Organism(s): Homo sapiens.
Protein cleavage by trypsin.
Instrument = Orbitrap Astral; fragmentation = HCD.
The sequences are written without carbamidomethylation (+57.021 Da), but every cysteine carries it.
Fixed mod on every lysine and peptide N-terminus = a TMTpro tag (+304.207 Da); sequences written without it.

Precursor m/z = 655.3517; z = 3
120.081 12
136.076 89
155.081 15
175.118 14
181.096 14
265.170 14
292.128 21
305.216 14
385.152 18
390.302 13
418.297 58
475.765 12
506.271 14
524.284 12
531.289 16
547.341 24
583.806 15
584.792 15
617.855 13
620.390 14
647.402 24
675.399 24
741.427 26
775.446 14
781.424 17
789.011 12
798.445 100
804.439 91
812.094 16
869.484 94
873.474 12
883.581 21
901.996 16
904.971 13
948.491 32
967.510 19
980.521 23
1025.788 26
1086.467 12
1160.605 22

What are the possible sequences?
IEQEYQAGPLELNR (secure)

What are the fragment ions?
136.076 (Y immonium); 155.081 (internal GP); 175.118 (y1); 292.128 (internal YQ); 305.216 (tag ion); 390.302 (a1); 418.297 (b1); 531.289 (y4); 547.341 (b2); 647.402 (a3); 675.399 (b3); 741.427 (y6); 781.424 (y7-NH3); 798.445 (y7); 804.439 (b4); 869.484 (y8); 967.510 (b5); 980.521 (y9-NH3); 1160.605 (y10)

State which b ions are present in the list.
b1, b2, b3, b4 and b5.

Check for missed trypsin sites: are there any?
The peptide contains none.

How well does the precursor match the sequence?
Calculated m/z: 655.3518; error: -0.1 ppm.